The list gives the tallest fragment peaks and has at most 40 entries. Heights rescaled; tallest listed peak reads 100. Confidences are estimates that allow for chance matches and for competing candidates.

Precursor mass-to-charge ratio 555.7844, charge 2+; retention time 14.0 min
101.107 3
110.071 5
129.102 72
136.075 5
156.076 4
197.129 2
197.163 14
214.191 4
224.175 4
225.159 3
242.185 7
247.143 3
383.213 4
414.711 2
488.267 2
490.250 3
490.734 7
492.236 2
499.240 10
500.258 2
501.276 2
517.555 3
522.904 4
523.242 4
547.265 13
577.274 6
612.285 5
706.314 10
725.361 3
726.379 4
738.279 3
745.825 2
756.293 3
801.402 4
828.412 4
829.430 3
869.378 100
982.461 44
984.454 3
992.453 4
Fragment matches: y4 (577.274), y5 +E (706.314), y6 +Y (869.378), y7 +I (982.461), b2 +KI (242.185), b2-H2O (224.175), b2-NH3 (225.159), a1 (101.107), a2 (214.191), precursor-NH3²⁺ (547.265), imm Y (136.075)
Peptide call: KIYERC(cam)EL
Match confidence: 0.99
Formula: C48H79N13O15S; Explained intensity: 52%; Backbone bonds with an ion: 4 of 7; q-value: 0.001; Protein's organism: Homo sapiens

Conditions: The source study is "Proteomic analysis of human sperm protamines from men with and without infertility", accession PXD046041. The sample material stems from Homo sapiens. Conditions of this sample: material: sperm; extract: acid-extracted protamines, gel bands of protamine 1 and 2. Enzyme: chymotrypsin. Recorded on Orbitrap Fusion Lumos.